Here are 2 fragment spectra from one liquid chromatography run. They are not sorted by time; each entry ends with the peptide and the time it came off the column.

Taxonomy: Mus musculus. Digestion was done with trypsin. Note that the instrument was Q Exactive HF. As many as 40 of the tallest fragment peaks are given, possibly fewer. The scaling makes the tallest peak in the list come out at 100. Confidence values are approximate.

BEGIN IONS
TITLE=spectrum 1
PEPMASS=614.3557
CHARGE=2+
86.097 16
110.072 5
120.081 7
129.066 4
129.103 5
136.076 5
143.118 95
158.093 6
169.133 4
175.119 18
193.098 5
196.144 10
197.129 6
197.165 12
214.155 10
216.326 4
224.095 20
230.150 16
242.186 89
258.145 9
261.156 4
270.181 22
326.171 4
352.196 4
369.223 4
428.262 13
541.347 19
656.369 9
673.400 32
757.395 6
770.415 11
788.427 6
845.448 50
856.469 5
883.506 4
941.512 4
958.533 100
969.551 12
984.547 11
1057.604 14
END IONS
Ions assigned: 175.119 -> y1 +R; 673.400 -> y6; 788.427 -> y7 +D; 845.448 -> y8 +G; 958.533 -> y9 +L; 1057.604 -> y10 +V; 270.181 -> b2 +(cam)-LV; 158.093 -> y1-NH3; 541.347 -> y5-H2O; 656.369 -> y6-NH3; 770.415 -> y7-H2O; 941.512 -> y9-NH3; 143.118 -> a1; 242.186 -> a2; 86.097 -> L/I immonium
Potential peptides:
  (cam)-LVLGDNSLAIR - 85%
Retention time: 37.5 min

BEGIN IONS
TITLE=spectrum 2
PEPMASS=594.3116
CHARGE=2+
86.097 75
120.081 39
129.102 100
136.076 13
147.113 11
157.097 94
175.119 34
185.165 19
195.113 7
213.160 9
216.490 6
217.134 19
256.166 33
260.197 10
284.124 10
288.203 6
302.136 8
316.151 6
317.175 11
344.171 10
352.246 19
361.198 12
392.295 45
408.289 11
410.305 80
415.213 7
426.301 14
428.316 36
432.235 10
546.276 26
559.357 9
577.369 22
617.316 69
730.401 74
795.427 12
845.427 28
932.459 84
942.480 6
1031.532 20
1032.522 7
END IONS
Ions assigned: 175.119 -> y1 +R; 361.198 -> y2 +W; 432.235 -> y3 +A; 546.276 -> y4 +N; 617.316 -> y5 +A; 730.401 -> y6 +I; 845.427 -> y7 +D; 932.459 -> y8 +S; 1031.532 -> y9 +V; 157.097 -> b1 +(carb)-L; 256.166 -> b2 +V; 344.171 -> y2-NH3; 415.213 -> y3-NH3; 129.102 -> a1; 284.124 -> internal VSD-H2O; 302.136 -> internal VSD; 316.151 -> internal SDI; 86.097 -> L/I immonium
Potential peptides:
  (carb)-LVSDIANAWR - 90%
Retention time: 57.9 min